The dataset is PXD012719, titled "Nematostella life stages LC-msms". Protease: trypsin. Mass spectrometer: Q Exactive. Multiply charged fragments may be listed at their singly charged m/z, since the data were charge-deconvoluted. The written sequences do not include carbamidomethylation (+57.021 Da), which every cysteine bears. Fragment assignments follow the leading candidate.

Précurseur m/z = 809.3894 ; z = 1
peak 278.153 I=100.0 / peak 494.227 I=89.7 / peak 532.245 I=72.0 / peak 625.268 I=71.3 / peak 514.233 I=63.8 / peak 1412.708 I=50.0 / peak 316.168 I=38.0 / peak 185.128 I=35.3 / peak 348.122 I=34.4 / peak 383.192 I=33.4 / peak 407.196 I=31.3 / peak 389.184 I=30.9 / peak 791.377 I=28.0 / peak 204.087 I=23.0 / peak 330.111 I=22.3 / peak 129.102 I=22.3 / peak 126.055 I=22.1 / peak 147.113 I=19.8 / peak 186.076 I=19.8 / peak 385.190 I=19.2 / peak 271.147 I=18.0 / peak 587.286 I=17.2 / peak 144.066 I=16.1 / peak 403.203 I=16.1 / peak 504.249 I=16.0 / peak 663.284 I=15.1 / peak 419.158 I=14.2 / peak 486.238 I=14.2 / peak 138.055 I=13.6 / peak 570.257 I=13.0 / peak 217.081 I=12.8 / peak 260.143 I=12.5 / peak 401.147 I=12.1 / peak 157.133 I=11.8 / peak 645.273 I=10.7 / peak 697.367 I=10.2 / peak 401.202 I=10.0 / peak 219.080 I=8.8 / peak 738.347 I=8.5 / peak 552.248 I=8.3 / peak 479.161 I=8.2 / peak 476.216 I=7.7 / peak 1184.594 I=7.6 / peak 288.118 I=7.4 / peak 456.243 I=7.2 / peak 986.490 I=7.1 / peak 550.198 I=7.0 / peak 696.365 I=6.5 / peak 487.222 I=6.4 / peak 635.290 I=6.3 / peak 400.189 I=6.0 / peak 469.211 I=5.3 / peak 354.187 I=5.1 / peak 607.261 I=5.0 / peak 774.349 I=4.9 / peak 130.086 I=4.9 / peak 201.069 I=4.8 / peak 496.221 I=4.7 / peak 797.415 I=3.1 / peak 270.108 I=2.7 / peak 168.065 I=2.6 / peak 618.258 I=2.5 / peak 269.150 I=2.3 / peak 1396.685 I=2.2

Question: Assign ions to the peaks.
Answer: 129.102 y1-H2O | 147.113 y1 | 157.133 a2 | 185.128 b2 | 201.069 int(MS-H2O) | 217.081 int(SE) | 219.080 int(MS) | 260.143 y2-H2O | 278.153 y2 | 316.168 b3 | 330.111 int(MSE-H2O) | 348.122 int(MSE) | 385.190 b4-H2O | 389.184 y3-H2O | 403.203 b4 | 407.196 y3 | 476.216 y4-H2O | 479.161 int(MSEM) | 494.227 y4 | 504.249 a5 | 514.233 b5-H2O | 532.245 b5 | 607.261 y5-H2O | 625.268 y5 | 635.290 a6 | 645.273 b6-H2O | 663.284 b6 | 738.347 y6 | 791.377 p-H2O

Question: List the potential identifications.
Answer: ALMSEMK (prob. 99%)